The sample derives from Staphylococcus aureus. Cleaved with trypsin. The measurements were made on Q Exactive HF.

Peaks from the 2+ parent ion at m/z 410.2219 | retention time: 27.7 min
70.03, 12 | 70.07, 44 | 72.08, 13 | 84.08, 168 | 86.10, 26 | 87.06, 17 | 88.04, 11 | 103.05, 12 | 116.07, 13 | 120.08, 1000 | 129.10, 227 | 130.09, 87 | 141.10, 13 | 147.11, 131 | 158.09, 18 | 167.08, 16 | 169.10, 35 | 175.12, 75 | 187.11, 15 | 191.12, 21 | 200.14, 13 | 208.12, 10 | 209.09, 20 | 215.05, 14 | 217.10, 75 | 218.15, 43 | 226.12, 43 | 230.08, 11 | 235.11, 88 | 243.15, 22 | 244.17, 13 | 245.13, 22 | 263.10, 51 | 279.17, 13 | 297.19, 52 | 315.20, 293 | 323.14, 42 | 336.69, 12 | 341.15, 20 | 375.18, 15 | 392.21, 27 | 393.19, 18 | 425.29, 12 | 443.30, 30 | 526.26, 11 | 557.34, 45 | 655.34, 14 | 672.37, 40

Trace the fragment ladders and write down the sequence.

Taking the precursor at m/z 410.2219 with its charge of 2+, we get a neutral mass of 818.429 Da.

The y ions, taken from the C-terminus, build up from water plus a proton (19.018):
y1 147.11: +128.09 = K
y2 218.15: +71.04 = A
y3 315.20: +97.05 = P
y4 443.30: +128.10 = K
y5 557.34: +114.04 = N
y6 672.37: +115.03 = D
Delta mass, final y ion to intact peptide (MH+): 147.07 = F

The spectrum is assigned to FDNKPAK, calculated mass 818.429 Da.

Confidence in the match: 0.99
Labelled peaks:
immonium P 70.07
immonium K-NH3 84.08
immonium N 87.06
immonium D 88.04
immonium F 120.08
y1-H2O 129.10
y1-NH3 130.09
internal-PA-CO 141.10
y1 147.11
internal-PA 169.10
y2-H2O 200.14
y2 218.15
internal-DN 230.08
a2 235.11
internal-NK 243.15
b2 263.10
y5 2+ 279.17
y3-H2O 297.19
y3 315.20
y6 2+ 336.69
y4-H2O 425.29
y4 443.30
y5 557.34
y6-NH3 655.34
y6 672.37